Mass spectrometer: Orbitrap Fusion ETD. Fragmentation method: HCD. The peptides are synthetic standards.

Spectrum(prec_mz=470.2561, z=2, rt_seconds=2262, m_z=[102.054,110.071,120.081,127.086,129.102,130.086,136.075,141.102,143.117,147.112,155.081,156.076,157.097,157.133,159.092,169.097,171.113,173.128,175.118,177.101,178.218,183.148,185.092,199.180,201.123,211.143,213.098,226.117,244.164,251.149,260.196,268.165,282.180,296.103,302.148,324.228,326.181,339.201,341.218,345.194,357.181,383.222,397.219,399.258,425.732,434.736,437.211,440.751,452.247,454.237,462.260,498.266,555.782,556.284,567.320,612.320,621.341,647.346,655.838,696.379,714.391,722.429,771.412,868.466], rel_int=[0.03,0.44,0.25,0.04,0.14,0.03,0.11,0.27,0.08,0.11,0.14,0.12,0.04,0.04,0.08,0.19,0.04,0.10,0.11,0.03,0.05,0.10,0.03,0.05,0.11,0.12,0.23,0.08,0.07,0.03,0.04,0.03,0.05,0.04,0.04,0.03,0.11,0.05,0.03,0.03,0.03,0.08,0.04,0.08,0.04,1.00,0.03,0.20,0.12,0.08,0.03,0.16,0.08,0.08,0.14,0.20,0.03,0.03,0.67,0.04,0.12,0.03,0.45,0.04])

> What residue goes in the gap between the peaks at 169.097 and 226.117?
They sit 57.020 apart, and that matches glycine (G) (residue mass 57.021).

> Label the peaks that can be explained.
213.098 y2 +HG | 326.181 y3 +L | 454.237 y4 +Q | 567.320 y5 +L | 714.391 y6 +F | 771.412 y7 +G | 868.466 y8 +P | 434.736 y8 2+ | 169.097 b2 +AP | 226.117 b3 +G | 437.211 y4-NH3 | 141.102 a2 | 127.086 internal PG-CO | 155.081 internal PG | 251.149 internal LH | 302.148 internal PGF | 110.071 immonium H | 120.081 immonium F

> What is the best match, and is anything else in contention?
- APGFLQLHG [99%]

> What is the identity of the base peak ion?
What appears at m/z 434.736 is y8 2+, namely the last 8 residues (PGFLQLHG), charge 2+.

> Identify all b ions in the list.
b2 and b3.